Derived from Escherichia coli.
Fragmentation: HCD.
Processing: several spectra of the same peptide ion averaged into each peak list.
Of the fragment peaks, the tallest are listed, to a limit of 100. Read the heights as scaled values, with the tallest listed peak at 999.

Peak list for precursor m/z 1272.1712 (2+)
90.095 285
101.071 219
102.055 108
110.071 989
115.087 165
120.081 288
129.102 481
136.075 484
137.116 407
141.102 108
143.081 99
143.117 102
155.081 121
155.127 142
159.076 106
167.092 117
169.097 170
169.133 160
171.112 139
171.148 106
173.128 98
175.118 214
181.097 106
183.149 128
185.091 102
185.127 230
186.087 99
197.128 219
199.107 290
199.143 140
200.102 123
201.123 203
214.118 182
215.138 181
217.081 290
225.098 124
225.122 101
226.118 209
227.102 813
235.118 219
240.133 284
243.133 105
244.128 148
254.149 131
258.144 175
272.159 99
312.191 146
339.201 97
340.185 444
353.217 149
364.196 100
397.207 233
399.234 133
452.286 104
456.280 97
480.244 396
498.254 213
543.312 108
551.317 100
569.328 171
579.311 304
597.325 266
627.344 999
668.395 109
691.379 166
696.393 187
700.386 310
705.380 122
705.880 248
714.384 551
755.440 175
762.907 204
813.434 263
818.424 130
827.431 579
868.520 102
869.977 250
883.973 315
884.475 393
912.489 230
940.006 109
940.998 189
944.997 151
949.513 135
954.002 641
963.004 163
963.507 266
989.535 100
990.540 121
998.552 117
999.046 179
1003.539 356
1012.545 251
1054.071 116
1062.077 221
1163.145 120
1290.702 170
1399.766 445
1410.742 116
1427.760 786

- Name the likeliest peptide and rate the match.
  * ELRLDKITSFSHPEIGTVVVSES - 0.99

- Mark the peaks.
  243.133 = b2, 399.234 = b3, 627.344 = b5, 755.440 = b6, 868.520 = b7, 1290.702 = b11, 1427.760 = b12, 714.384 = b12++, 762.907 = b13++, 827.431 = b14++, 883.973 = b15++, 912.489 = b16++, 963.004 = b17++, 1012.545 = b18++, 1062.077 = b19++, 217.081 = y2-H2O, 225.122 = b2-H2O, 1410.742 = b12-NH3, 705.380 = b12-H2O++, 818.424 = b14-H2O++, 954.002 = b17-H2O++, 1003.539 = b18-H2O++, 102.055 = a1, 215.138 = a2, 1399.766 = a12, 240.133 = int. GTV-H2O, 254.149 = int. IGT-H2O, 258.144 = int. GTV, 272.159 = int. IGT, 340.185 = int. PEI, 397.207 = int. PEIG, 498.254 = int. PEIGT, 597.325 = int. PEIGTV, 110.071 = immonium H, 120.081 = immonium F, 884.475 = b15++ 13C, 963.507 = b17++ 13C

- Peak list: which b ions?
  b2, b3, b5, b6, b7, b11, b12, b13, b14, b15, b16, b17, b18 and b19.

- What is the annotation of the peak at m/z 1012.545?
  m/z 1012.545 is due to b18++, that is, the first 18 residues (ELRLDKITSFSHPEIGTV), charge 2+.

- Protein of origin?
  Protein rof (rof, P0AFW8), residues 62 to 84.